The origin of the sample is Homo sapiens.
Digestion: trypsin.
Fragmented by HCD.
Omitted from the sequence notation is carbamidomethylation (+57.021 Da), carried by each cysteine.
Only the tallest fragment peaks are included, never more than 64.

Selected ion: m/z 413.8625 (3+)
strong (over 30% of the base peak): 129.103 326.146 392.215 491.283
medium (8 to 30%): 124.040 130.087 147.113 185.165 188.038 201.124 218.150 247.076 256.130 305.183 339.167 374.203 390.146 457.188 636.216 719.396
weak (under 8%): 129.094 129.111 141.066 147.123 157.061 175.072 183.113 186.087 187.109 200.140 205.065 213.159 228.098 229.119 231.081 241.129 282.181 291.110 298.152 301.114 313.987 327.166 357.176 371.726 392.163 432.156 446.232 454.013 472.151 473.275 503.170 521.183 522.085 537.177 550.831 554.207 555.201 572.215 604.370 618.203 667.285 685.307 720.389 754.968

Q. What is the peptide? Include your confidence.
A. GM(ox)GGAMDLVSSAK (0.99)

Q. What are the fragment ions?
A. y1-H2O = 129.103, y1-NH3 = 130.087, b2-CH4SO = 141.066, y1 = 147.113, int(SS-H2O) = 157.061, int(SS) = 175.072, int(LV-CO) = 185.165, int(GGA) = 186.087, int(VS) = 187.109, y2-H2O = 200.140, y2-NH3 = 201.124, b2 = 205.065, int(LV) = 213.159, y2 = 218.150, int(DL) = 229.119, int(MD) = 247.076, y3 = 305.183, b5-CH4SO = 326.146, y4-H2O = 374.203, b5 = 390.146, y4 = 392.215, b6-CH4SO = 457.188, y5-H2O = 473.275, y5 = 491.283, b6 = 521.183, b7-CH4SO = 572.215, y6 = 604.370, b7-H2O = 618.203, b7 = 636.216, y7 = 719.396

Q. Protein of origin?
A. Succinyl-CoA:3-ketoacid coenzyme A transferase 1, mitochondrial (OXCT1, P55809), residues 422 to 434.

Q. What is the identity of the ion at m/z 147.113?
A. The annotation at m/z 147.113 is y1, which stands for the last residue (K), charge 1+.

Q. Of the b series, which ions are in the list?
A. b2, b5, b6 and b7.